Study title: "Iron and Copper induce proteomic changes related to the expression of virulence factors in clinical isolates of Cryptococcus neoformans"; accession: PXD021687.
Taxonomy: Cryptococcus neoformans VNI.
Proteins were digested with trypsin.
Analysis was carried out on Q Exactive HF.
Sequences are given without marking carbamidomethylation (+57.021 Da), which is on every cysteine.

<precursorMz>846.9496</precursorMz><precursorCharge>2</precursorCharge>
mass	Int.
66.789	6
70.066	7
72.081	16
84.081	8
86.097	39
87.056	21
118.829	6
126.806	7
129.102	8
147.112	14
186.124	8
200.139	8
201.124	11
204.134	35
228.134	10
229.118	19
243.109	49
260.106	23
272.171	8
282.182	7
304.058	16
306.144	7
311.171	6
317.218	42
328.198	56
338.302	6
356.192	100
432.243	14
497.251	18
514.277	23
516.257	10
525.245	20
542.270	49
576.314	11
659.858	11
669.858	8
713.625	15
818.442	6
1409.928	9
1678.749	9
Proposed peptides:
* GANIWPHVCIIDLGK, probability 99%
Molecular formula: C77H121N21O20S
Calculated monoisotopic mass: 1691.8817 Da
Precursor mass error: +1.7 ppm
Share of listed intensity explained: 80%
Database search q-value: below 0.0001
Protein: NAD dependent epimerase/dehydratase (CNAG_02673, J9VN50)
Location: 230-244
Species: Cryptococcus neoformans
Neutral mass: 1691.885 Da
Residues whose order the peaks leave open: G1-N3, P6-V8, C9-I11
Ions assigned:
356.192 → b4
328.198 → a4
243.109 → b3
542.270 → b5
317.218 → y3
86.097 → imm. L/I
204.134 → y2
260.106 → int VC
514.277 → a5
87.056 → imm. N
525.245 → b5-NH3
229.118 → int ID
72.081 → imm. V
147.112 → y1
432.243 → y4
201.124 → int ID-CO
576.314 → y10++
228.134 → int NI
129.102 → y1-H2O
84.081 → imm. K-NH3
200.139 → int NI-CO
186.124 → y2-H2O
70.066 → imm. P
818.442 → y7